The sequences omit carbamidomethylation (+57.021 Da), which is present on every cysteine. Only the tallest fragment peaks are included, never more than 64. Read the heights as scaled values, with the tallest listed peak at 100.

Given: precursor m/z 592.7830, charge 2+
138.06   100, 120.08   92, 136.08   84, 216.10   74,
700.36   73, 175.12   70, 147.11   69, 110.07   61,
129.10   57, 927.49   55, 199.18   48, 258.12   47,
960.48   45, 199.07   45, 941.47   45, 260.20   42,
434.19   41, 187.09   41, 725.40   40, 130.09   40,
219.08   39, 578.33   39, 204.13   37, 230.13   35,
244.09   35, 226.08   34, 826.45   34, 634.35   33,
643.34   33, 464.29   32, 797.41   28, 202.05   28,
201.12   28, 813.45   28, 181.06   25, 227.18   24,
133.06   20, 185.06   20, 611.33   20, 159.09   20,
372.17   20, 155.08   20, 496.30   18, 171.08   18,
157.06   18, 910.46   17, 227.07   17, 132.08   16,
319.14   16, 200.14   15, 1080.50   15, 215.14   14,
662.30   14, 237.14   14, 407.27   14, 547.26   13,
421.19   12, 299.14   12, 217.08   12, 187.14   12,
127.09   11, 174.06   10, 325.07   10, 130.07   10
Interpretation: NEDTFNGFLK (firm)
Modifications: none; Molecular formula: C53H77N13O18; Calculated mass: 1183.5510 Da; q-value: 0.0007; Observed mass: 1183.551 Da
Interpreted peaks:
138.06   100 [?], 120.08   92 [F immonium], 136.08   84 [?], 216.10   74 [a2],
700.36   73 [?], 175.12   70 [?], 147.11   69 [y1], 110.07   61 [?],
129.10   57 [y1-H2O], 927.49   55 [?], 199.18   48 [?], 258.12   47 [?],
960.48   45 [?], 199.07   45 [?], 941.47   45 [y8], 260.20   42 [y2],
434.19   41 [?], 187.09   41 [?], 725.40   40 [y6], 130.09   40 [y1-NH3],
219.08   39 [?], 578.33   39 [y5], 204.13   37 [?], 230.13   35 [?],
244.09   35 [b2], 226.08   34 [b2-H2O], 826.45   34 [y7], 634.35   33 [?],
643.34   33 [?], 464.29   32 [y4], 797.41   28 [?], 202.05   28 [?],
201.12   28 [?], 813.45   28 [?], 181.06   25 [?], 227.18   24 [?],
133.06   20 [?], 185.06   20 [?], 611.33   20 [?], 159.09   20 [?],
372.17   20 [?], 155.08   20 [?], 496.30   18 [?], 171.08   18 [?],
157.06   18 [?], 910.46   17 [?], 227.07   17 [b2-NH3], 132.08   16 [?],
319.14   16 [internal FNG], 200.14   15 [?], 1080.50   15 [?], 215.14   14 [?],
662.30   14 [?], 237.14   14 [?], 407.27   14 [y3], 547.26   13 [?],
421.19   12 [?], 299.14   12 [?], 217.08   12 [?], 187.14   12 [?],
127.09   11 [?], 174.06   10 [?], 325.07   10 [?], 130.07   10 [?]

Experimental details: The study's record names Spodoptera frugiperda and Trichoplusia ni. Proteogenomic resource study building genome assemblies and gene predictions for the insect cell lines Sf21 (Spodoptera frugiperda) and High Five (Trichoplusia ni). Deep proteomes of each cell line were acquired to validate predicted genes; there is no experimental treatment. Experimental condition: strain: Sf21; material: cells; extract: tryptic peptides, high pH reversed-phase prefractionated; method: MaxQuant Andromeda peak list, HCD FTMS. enzyme=trypsin. Fragment peaks have been charge-reduced to 1+ wherever their charge could be determined.